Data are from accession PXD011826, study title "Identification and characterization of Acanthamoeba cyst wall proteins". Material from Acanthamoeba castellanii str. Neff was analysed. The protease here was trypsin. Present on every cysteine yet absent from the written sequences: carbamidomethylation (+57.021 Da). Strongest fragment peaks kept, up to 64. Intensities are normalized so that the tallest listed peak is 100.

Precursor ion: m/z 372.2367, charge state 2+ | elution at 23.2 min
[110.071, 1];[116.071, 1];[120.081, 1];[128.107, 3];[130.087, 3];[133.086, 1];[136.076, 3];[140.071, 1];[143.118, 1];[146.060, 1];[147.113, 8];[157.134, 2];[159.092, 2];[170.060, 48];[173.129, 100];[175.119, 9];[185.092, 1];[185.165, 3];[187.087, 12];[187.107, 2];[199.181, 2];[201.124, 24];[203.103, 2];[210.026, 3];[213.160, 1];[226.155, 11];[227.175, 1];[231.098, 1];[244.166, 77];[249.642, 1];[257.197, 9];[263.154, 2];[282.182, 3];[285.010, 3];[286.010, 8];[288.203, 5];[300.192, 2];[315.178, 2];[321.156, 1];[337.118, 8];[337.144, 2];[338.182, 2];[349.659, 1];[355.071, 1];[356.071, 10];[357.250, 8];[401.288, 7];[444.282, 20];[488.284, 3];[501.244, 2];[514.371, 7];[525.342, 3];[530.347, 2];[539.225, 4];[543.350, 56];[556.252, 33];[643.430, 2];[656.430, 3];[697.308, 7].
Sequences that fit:
1) SLVSLPK [99%]
Modifications: none | Calculated mass: 742.4589 Da | Precursor error: -0.1 ppm | Matched intensity: 59% | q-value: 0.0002 | Taxon: Acanthamoeba castellanii | Precursor neutral mass: 742.459 Da
Fragment ions: 130.087: y1-17; 147.113: y1; 173.129: a2; 185.165: internal LV-28; 187.107: internal VS; 201.124: b2; 213.160: internal LV; 226.155: y2-18; 244.166: y2; 282.182: b3-18; 300.192: b3; 357.250: y3; 444.282: y4; 525.342: y5-18; 543.350: y5; 656.430: y6